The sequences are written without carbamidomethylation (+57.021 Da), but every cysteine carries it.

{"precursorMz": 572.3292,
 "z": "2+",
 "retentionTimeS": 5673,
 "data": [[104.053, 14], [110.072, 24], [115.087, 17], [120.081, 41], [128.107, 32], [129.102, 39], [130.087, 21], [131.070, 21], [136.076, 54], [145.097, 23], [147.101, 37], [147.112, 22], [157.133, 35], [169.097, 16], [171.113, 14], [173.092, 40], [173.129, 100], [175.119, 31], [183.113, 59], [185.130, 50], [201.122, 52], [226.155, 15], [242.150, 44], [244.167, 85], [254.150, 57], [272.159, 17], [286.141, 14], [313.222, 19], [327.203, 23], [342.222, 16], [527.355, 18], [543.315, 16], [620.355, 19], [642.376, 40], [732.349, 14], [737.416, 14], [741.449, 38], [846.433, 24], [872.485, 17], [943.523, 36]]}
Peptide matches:
  VTAMVN[+0.9840]GLLPK - confident, 99%
Mods: deamidation on N6; Elemental formula: C51H90N12O15S; Theoretical neutral mass: 1142.6369 Da; Backbone bonds with an ion: 7 of 10; Measured neutral mass: 1142.644 Da; Stretches of unproven order: V1-T2, G7-L9
Labelled peaks: 147.11 = y1; 244.17 = y2; 527.36 = y5; 642.38 = y6; 741.45 = y7; 872.49 = y8; 943.52 = y9; 201.12 = b2; 272.16 = b3; 129.10 = y1-H2O; 130.09 = y1-NH3; 226.16 = y2-H2O; 183.11 = b2-H2O; 254.15 = b3-H2O; 173.13 = a2; 145.10 = internal TA-CO; 171.11 = internal GL; 173.09 = internal TA; 104.05 = imm. M

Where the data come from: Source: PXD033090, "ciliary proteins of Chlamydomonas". Species of origin: Chlamydomonas reinhardtii. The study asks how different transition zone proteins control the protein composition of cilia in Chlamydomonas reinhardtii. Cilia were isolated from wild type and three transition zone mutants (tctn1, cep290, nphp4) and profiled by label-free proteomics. Conditions of this sample: strain: 21gr (CC-1690, mt+); genotype: wild type; material: cilia. The sample was digested using trypsin. Fragmentation: HCD; instrument: Q Exactive HF.